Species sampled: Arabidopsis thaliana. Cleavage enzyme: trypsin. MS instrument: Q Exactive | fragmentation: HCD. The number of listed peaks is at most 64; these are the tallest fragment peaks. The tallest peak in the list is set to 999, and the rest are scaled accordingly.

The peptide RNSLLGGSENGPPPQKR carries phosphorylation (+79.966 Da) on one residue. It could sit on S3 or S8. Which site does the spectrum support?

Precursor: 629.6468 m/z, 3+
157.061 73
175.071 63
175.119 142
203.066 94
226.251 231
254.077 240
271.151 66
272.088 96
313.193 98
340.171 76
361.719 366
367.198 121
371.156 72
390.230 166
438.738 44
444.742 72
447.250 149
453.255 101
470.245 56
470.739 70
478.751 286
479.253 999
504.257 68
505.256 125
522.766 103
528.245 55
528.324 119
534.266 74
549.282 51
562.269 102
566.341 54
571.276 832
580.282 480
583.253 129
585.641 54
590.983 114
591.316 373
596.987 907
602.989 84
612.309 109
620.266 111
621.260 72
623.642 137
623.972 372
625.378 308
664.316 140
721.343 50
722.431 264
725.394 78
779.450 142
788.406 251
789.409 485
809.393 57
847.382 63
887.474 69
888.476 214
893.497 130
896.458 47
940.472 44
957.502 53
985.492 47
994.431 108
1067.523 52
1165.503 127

site: S3 | peptide: RNS[Phospho]LLGGSENGPPPQKR. y12++ at 612.309, b5+ at 664.316 and y14++ at 725.394 can be matched with the modification on S3, but not with it on S8.

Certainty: 99%
Ions assigned:
ion	m/z
y1+	175.119
y4+	528.324
y5+	625.378
y5++	313.193
y6+	722.431
y6++	361.719
y7+	779.450
y7++	390.230
y8+	893.497
y8++	447.250
y12++	612.309
y14++	725.394
b2+	271.151
b5+	664.316
b6+	721.343
b9+	994.431
b11+	1165.503
b11++	583.253
y8-NH3++	438.738
b3-H3PO4+	340.171
b4-H3PO4+	453.255
b5-H3PO4+	566.341
b8-H2O+	847.382
b9-H3PO4+	896.458
b11-H3PO4+	1067.523
b11-H3PO4++	534.266
precursor-H3PO4+++	596.987
precursor-H2O+++	623.642
precursor-NH3+++	623.972